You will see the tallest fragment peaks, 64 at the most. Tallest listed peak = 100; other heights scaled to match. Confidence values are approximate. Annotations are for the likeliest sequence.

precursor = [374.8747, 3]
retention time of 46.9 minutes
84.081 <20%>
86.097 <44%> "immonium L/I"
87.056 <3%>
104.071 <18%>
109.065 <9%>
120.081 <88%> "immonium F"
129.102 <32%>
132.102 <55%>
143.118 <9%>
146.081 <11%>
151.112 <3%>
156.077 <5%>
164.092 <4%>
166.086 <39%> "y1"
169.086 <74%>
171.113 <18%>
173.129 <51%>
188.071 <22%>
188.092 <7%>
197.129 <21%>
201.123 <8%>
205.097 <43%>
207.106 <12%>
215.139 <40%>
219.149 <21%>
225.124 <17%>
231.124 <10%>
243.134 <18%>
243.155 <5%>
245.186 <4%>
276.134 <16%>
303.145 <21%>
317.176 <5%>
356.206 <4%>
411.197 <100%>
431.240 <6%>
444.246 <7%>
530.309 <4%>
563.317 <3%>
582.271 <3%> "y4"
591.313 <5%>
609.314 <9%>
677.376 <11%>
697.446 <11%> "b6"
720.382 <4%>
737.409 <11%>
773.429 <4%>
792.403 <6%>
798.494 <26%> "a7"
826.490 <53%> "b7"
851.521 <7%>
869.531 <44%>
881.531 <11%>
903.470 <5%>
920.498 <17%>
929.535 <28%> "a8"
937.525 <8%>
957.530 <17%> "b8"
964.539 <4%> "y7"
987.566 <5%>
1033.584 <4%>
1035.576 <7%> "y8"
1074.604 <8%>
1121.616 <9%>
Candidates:
#1 SARLIREMF 99%
Chemical formula: C49H83N15O13S | Theoretical neutral mass: 1121.6015 Da | Backbone bonds with an ion: 6 of 8 | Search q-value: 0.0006 | Protein: 26S proteasome regulatory subunit 10B (PSMC6, P62333) | Location: 211-219 | Species: Homo sapiens | Precursor neutral mass: 1121.602 Da | Order taken from the database: R3-I5
Further peaks fit a co-eluting peptide: SLKDFVKHF/3 at m/z 374.21, with b2 201.12, y2 303.15, y3 431.24, b4 444.25, y4 530.31, b5 591.31, y5 677.38, y6 792.40, y7 920.50, y8 1033.58

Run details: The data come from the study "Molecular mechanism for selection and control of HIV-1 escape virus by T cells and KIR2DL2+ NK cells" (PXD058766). Species listed for the study: Homo sapiens and Human immunodeficiency virus 1. Sample details: strain: CD4.221-C*12:02; material: B lymphoblastoid cells; treatment: HIV-1 NL4-3 PolV472A infection; genotype: virus Pol V472A mutant; time: 3 days post infection; extract: HLA class I peptides (W6/32 immunoprecipitation); fraction: odd fraction pool. No protease digestion was performed before the peptides were measured. Spectra from Q Exactive HF.